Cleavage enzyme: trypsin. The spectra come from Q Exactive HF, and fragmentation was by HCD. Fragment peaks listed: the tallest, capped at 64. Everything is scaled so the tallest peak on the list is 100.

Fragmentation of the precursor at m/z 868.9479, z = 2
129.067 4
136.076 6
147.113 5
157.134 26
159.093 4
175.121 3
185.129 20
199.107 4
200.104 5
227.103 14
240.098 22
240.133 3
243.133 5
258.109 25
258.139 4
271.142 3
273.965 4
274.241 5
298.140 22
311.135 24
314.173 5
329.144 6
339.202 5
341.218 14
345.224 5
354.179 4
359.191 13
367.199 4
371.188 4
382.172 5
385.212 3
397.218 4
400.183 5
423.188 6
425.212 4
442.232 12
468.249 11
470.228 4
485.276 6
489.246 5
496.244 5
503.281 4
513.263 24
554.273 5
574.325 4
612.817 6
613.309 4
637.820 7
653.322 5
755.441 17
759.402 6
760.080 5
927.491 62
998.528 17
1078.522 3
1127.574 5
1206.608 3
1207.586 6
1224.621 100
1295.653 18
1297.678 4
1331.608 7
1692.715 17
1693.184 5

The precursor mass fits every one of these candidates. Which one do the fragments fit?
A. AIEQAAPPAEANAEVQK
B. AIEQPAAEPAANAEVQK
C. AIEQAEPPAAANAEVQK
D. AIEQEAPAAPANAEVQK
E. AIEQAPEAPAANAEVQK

Answer: E

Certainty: near certain, 99%
Annotated peaks:
147.113,y1
157.134,a2
185.129,b2
199.107,int PE-CO
200.104,int QA
227.103,int PE
240.098,int EQ-H2O
240.133,int APA
243.133,int IE
258.109,int EQ
298.140,int APE
311.135,int EQA-H2O
314.173,b3
329.144,int EQA
354.179,int PAAN
425.212,int PAANA
442.232,b4
485.276,y4-H2O
496.244,b5-NH3
503.281,y4
513.263,b5
574.325,y5
612.817,y12 2+
759.402,y7
927.491,y9
998.528,y10
1127.574,y11
1206.608,y12-H2O
1207.586,y12-NH3
1224.621,y12
1295.653,y13